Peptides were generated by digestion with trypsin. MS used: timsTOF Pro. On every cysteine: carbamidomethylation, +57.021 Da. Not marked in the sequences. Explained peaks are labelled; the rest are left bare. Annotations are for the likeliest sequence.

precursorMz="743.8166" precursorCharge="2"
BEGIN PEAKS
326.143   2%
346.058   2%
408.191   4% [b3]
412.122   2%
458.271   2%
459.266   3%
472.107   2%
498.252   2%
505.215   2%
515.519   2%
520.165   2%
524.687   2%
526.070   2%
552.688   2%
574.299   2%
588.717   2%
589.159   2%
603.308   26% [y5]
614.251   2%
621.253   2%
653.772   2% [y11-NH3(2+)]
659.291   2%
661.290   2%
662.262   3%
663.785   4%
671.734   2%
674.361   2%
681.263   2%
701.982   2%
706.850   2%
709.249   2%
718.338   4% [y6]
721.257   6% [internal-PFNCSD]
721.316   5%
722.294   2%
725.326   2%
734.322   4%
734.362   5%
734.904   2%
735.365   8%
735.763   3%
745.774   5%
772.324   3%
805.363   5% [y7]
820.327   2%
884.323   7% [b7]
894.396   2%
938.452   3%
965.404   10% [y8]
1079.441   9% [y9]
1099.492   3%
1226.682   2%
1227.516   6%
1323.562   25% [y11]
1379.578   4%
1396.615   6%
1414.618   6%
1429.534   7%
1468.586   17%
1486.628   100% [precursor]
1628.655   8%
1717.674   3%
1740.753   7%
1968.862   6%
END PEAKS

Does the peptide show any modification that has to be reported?
No, none.

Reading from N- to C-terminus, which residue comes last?
Arginine (R).

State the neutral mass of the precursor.
Multiplying (m/z − 1.00728) by 2 gives a neutral mass of 1485.619 Da.

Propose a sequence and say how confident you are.
YPFNCSDPTTER (0.99)